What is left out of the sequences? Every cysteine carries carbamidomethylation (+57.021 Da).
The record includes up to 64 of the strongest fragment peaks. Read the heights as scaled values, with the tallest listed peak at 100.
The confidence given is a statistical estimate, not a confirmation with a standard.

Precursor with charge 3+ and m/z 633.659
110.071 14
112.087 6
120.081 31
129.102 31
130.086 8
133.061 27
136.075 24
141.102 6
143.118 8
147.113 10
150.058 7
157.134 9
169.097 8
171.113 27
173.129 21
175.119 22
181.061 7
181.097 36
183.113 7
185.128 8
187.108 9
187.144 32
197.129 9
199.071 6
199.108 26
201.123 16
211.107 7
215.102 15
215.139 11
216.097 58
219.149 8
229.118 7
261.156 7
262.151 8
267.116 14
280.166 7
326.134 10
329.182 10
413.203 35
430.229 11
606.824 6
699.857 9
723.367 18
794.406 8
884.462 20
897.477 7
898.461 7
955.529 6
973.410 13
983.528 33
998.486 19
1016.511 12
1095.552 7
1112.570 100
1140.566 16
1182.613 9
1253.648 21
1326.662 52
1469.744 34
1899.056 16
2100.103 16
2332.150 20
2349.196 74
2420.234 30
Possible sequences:
  SQLGDRLNVEVDAAPTVD, 90%
Modifications: none | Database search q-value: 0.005 | Residues whose order the peaks leave open: S1-Q2, G4-D5, R6-N8, V11-D12, A13-D18
Fragment matches:
699.857 y13(2+)
216.097 b2 +SQ
329.182 b3 +L
884.462 b8
983.528 b9 +V
1112.570 b10 +E
1326.662 b12 +VD
215.102 y2-H2O
413.203 y4-H2O
199.071 b2-NH3
1095.552 b10-NH3
955.529 a9
112.087 immonium R-NH3

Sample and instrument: The sample was sourced from Homo sapiens. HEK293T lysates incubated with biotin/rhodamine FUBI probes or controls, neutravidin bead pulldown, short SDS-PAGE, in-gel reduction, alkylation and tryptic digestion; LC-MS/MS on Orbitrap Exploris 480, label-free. The sample: strain: HEK293T; material: cell lysate pulldown; extract: neutravidin affinity pulldown. Peptides were generated by digestion with trypsin. Mass spectrometer: Orbitrap Exploris 480. Where isotope peaks gave a fragment's charge, it was converted to its singly charged m/z.